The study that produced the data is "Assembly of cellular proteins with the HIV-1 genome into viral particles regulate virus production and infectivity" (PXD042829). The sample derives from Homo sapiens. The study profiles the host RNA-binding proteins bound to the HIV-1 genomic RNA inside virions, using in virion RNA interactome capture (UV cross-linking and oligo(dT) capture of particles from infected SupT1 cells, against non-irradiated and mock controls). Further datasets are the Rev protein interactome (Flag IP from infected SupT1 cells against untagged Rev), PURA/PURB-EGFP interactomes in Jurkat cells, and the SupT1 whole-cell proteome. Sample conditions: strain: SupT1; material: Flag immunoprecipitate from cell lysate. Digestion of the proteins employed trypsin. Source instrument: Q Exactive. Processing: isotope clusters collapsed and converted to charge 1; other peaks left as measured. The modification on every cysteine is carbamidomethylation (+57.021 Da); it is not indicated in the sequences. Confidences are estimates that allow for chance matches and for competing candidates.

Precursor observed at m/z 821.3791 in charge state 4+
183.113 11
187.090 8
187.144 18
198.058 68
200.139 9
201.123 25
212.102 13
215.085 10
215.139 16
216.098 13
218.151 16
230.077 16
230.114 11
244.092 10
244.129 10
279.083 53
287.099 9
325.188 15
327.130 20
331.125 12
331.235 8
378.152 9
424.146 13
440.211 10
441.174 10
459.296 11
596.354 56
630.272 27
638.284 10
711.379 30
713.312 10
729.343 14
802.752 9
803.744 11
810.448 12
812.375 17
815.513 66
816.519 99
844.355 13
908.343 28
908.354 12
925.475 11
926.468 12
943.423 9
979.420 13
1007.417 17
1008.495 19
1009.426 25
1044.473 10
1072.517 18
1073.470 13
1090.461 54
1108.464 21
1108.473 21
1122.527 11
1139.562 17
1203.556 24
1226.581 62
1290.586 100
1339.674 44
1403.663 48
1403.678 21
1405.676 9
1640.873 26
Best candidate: M(ox)MVDKDGDVTVTNDGATILSMM(ox)DVDHQIAK (low, 50%); alternatively MM(ox)VDKDGDVTVTNDGATILSMM(ox)DVDHQIAK (low, 45%)
The fragments leave the site open.
Protein match: T-complex protein 1 subunit epsilon (CCT5, P48643)
Marked peaks (best match):
200.139,y2-18
201.123,y2-17
212.102,internal-GAT-18
215.085,b2-64
218.151,y2
230.114,internal-GAT
244.092,internal-DGA
279.083,b2
287.099,internal-NDG
331.125,internal-TND
331.235,y3
378.152,b3
459.296,y4
596.354,y5
711.379,y6
810.448,y7
844.355,b8-64
908.354,b8
925.475,y8
943.423,b9-64
979.420,a9
1007.417,b9
1044.473,b10-64
1072.517,y9
1090.461,b10-18
1108.464,b10
1203.556,y10
1226.581,y11-64
1290.586,y11
1339.674,y12-64
1403.663,y12